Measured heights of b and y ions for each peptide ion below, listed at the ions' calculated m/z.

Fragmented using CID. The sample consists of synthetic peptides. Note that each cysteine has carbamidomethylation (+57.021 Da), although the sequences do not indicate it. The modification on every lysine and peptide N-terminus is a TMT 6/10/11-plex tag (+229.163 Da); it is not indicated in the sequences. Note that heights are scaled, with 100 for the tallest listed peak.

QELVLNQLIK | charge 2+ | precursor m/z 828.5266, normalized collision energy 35
358.229	18	b1
376.276	82	y1
487.271	63	b2
489.360	52	y2
528.853	2	y7 2+
585.395	7	y8 2+
600.355	69	b3
602.444	30	y3
649.916	1	y9 2+
699.424	100	b4
730.502	25	y4
812.508	50	b5
844.545	48	y5
926.551	24	b6
957.629	71	y6
1054.609	31	b7
1056.698	40	y7
1167.693	37	b8
1169.782	38	y8
1280.778	45	b9
1298.824	27	y9

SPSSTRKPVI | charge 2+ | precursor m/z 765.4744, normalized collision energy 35
317.202	31	b1
328.223	2	y3
423.238	3	b6 2+
471.819	1	y6 2+
501.287	5	b3
515.335	2	y7 2+
558.851	2	y8 2+
588.319	35	b4
601.867	31	b7 2+
607.377	51	y9 2+
650.393	14	b8 2+
685.481	58	y4
689.367	5	b5
699.927	100	b9 2+
841.582	5	y5
845.468	17	b6
942.630	6	y6
1029.662	6	y7
1116.694	4	y8
1202.726	3	b7
1213.747	78	y9

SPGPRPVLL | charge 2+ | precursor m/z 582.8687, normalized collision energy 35
245.186	6	y2
299.208	1	y5 2+
317.202	56	b1
362.719	47	b5 2+
411.245	2	b6 2+
414.255	1	b2
441.307	7	y4
460.779	27	b7 2+
471.276	19	b3
517.321	24	b8 2+
568.329	12	b4
694.461	6	y6
724.430	12	b5
751.482	5	y7
848.535	100	y8
920.552	3	b7
1033.636	1	b8

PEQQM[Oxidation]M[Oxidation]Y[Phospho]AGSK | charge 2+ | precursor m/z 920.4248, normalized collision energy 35
376.276	43	y1
417.702	2	y5 2+
456.266	100	b2
463.308	20	y2
491.219	1	y6 2+
520.329	45	y3
584.324	60	b3
591.366	44	y4
628.766	1	y8 2+
692.796	2	y9 2+
712.383	82	b4
757.317	2	y10 2+
834.396	35	y5
859.418	52	b5
981.431	19	y6
1006.453	9	b6
1128.467	29	y7
1249.483	16	b7
1256.525	14	y8
1320.520	24	b8
1377.542	16	b9
1384.584	7	y9
1464.574	10	b10
1513.627	4	y10

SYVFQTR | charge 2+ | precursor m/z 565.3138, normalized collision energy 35
175.119	37	y1
276.167	14	y2
317.202	24	b1
325.685	3	y5 2+
404.225	12	y3
407.216	2	y6 2+
480.266	49	b2
551.294	78	y4
579.334	100	b3
650.362	31	y5
726.402	95	b4
813.425	51	y6
854.461	86	b5
955.509	81	b6

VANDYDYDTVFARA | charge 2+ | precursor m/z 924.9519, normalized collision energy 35
317.193	1	y3
329.239	13	b1
400.276	9	b2
464.262	5	y4
514.319	9	b3
563.330	3	y5
610.783	2	y10 2+
629.346	73	b4
664.378	100	y6
668.296	4	y11 2+
725.318	2	y12 2+
760.836	1	y13 2+
779.405	4	y7
792.409	10	b5
880.428	67	b13 2+
907.436	80	b6
942.468	63	y8
1057.495	6	y9
1070.499	6	b7
1185.526	70	b8
1220.558	46	y10
1286.574	5	b9
1335.585	5	y11
1385.642	6	b10
1449.628	9	y12
1520.665	18	y13
1532.711	2	b11
1603.748	2	b12

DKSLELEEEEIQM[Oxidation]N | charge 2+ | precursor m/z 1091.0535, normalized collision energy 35
345.197	8	b1
408.155	3	y3
521.239	2	y4
637.374	7	b7 2+
701.895	9	b8 2+
702.455	7	b2
766.416	18	b9 2+
779.324	1	y6
789.487	3	b3
830.938	100	b10 2+
887.480	45	b11 2+
902.571	7	b4
908.367	2	y7
918.959	2	y13 2+
951.509	73	b12 2+
1025.027	30	b13 2+
1031.614	19	b5
1037.409	3	y8
1144.698	12	b6
1150.493	2	y9
1273.740	18	b7
1402.783	14	b8
1531.826	13	b9
1660.868	18	b10
1773.952	27	b11
1836.910	4	y13
1902.011	5	b12

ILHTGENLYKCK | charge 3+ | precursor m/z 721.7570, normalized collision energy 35
343.254	18	b1
376.276	28	y1
447.286	10	y3 2+
456.338	15	b2
497.780	10	b7 2+
528.817	8	y4 2+
536.306	41	y2
554.322	21	b8 2+
585.359	26	y5 2+
593.397	38	b3
642.381	36	y6 2+
694.445	21	b4
706.902	38	y7 2+
735.413	33	y8 2+
751.466	5	b5
785.937	80	y9 2+
814.482	23	b10 2+
854.466	100	y10 2+
880.509	15	b6
893.564	33	y3
894.498	21	b11 2+
911.008	56	y11 2+
994.552	59	b7
1056.628	8	y4
1107.636	3	b8
1270.699	5	b9
1283.755	13	y6
1412.797	3	y7

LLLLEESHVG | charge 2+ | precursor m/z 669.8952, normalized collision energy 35
312.167	2	y3
343.254	1	b1
399.199	3	y4
456.338	2	b2
498.772	4	y9 2+
528.241	2	y5
569.422	43	b3
582.845	100	b8 2+
632.379	77	b9 2+
682.506	5	b4
811.549	8	b5
883.452	1	y8
940.592	16	b6
1027.624	27	b7

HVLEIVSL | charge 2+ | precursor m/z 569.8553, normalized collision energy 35
219.134	11	y2
318.202	6	y3
354.716	17	b4 2+
367.229	1	b1
411.258	100	b5 2+
431.286	3	y4
460.792	80	b6 2+
466.298	2	b2
504.308	71	b7 2+
560.329	24	y5
579.382	3	b3
673.413	1	y6
708.424	14	b4
821.508	31	b5
920.577	30	b6

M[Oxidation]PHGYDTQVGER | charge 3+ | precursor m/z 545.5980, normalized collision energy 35
175.119	1	y1
306.162	7	b3 2+
334.673	6	b4 2+
361.183	4	y3
377.206	2	b1
402.696	5	y7 2+
416.205	4	b5 2+
460.251	5	y4
473.718	9	b6 2+
474.258	5	b2
512.738	1	y9 2+
524.242	100	b7 2+
588.310	8	y5
611.317	3	b3
629.794	1	y11 2+
637.805	3	b9 2+
666.316	1	b10 2+
689.358	9	y6
730.838	3	b11 2+
804.385	7	y7
967.448	2	y8
1024.469	7	y9

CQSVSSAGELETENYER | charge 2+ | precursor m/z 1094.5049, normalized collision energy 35
390.201	14	b1
518.259	43	b2
581.268	36	y4
605.291	36	b3
620.278	7	y10 2+
704.360	57	b4
710.310	7	y5
791.392	29	b5
811.358	43	y6
878.424	29	b6
940.401	29	y7
949.461	29	b7
1006.482	14	b8
1053.485	57	y8
1135.525	29	b9
1182.527	14	y9
1239.549	50	y10
1248.609	36	b10
1310.586	21	y11
1377.652	50	b11
1397.618	21	y12
1478.699	7	b12
1484.650	100	y13
1583.718	29	y14
1607.742	14	b13
1670.750	21	y15
1721.785	14	b14
1798.809	14	y16
1884.848	7	b15

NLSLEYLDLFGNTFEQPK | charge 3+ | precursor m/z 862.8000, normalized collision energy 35
301.197	5	y3 2+
344.213	4	b1
376.276	13	y1
457.297	2	b2
473.328	100	y2
544.329	5	b3
546.798	2	y7 2+
575.309	17	y8 2+
601.387	14	y3
657.413	9	b4
705.385	4	y10 2+
730.430	28	y4
762.898	6	y11 2+
786.456	15	b5
819.440	26	y12 2+
877.498	12	y5
949.519	19	b6
965.493	7	y14 2+
978.546	2	y6
1022.035	3	y15 2+
1062.603	17	b7
1092.589	5	y7
1122.094	1	y17 2+
1149.610	11	y8
1177.630	14	b8
1290.714	17	b9
1296.679	8	y9
1437.783	20	b10
1494.804	6	b11
1608.847	2	b12
1709.895	2	b13